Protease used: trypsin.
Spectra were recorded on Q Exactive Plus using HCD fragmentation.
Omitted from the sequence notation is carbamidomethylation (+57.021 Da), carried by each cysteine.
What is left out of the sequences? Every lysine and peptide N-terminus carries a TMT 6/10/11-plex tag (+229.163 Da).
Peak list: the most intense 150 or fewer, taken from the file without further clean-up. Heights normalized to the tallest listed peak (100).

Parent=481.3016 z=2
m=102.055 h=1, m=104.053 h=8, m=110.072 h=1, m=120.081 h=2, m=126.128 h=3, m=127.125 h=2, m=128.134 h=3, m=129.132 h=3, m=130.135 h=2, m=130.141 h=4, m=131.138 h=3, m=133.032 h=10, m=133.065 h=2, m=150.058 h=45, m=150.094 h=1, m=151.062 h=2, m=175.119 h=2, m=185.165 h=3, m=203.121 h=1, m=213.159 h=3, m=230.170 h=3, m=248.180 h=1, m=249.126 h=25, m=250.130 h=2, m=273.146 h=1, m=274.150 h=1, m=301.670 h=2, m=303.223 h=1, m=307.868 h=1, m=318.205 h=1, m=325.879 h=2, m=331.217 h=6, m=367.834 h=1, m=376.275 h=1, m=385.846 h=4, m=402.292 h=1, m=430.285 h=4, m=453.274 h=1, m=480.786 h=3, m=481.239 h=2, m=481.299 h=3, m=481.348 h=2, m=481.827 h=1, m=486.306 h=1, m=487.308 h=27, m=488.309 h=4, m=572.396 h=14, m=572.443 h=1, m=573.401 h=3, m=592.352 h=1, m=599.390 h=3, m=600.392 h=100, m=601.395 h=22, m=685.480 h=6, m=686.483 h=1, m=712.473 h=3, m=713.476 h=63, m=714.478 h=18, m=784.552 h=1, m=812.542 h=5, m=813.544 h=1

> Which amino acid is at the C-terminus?
The residue is methionine (M).

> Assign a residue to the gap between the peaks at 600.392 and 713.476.
A difference of 113.084 is observed; it matches leucine or isoleucine (L/I), residue mass 113.084.

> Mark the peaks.
104.053: immonium M
126.128: reporter
127.125: reporter
128.134: reporter
129.132: reporter
130.135: reporter
130.141: reporter
131.138: reporter
150.058: y(1)+
151.062: y(1)+ 13C
185.165: internal IV-CO
213.159: internal IV
230.170: tag ion
249.126: y(2)+
250.130: y(2)+ 13C
303.223: a(1)+
331.217: b(1)+
402.292: a(2)+
430.285: b(2)+
481.299: prec++
487.308: b(3)+
488.309: b(3)+ 13C
572.396: a(4)+
573.401: a(4)+ 13C
600.392: b(4)+
601.395: b(4)+ 13C
685.480: a(5)+
686.483: a(5)+ 13C
713.476: b(5)+
714.478: b(5)+ 13C
784.552: a(6)+
812.542: b(6)+
813.544: b(6)+ 13C

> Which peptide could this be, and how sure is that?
{"TVGIIVM": "near certain, 99%"}

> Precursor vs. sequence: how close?
The error is +0.6 ppm relative to the theoretical m/z of 481.3013.

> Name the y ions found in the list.
y1 and y2.

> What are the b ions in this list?
b1, b2, b3, b4, b5 and b6.

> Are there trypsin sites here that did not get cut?
It has none.